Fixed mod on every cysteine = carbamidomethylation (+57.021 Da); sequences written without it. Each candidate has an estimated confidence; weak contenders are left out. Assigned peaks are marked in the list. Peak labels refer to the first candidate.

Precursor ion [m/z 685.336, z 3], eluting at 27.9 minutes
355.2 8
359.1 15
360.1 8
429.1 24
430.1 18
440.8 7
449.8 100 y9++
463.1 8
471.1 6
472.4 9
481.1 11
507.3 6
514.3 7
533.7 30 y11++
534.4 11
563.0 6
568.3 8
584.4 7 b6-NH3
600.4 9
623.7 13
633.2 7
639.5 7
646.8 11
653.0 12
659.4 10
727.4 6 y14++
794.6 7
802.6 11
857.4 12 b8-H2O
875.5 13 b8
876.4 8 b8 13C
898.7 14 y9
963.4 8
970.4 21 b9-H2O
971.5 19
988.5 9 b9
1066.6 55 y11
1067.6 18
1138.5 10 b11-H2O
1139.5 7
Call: QATQGDCNIPAPPATDAKAK
Match probability: 90%
Mods: only the fixed ones
Formula: C85H140N26O31S
Calculated mass: 2052.9899 Da
Protein: Diazepam-binding inhibitor-like 5 (A0A4X1U377)
Taxon: Sus scrofa
Observed mass: 2052.986 Da

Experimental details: Source species: Sus scrofa domesticus. The study characterises the proteomes of boar epididymal spermatozoa, ejaculated spermatozoa and seminal plasma to identify seminal plasma proteins bound to ejaculated sperm. Pooled samples from several boars were separated by SDS-PAGE into 20 gel bands each, and each band was analysed by nanoLC-MS/MS, in technical triplicate for the sperm samples. Conditions of this sample: strain: Pietrain; material: epididymal spermatozoa; health: mature fertile; fraction: gel band 19; extract: SDS extraction, SDS-PAGE in-gel tryptic digest. Protease used: trypsin. Fragmentation by CID; spectra measured on LTQ Orbitrap Velos. Fragment m/z values are accurate only to about 0.5.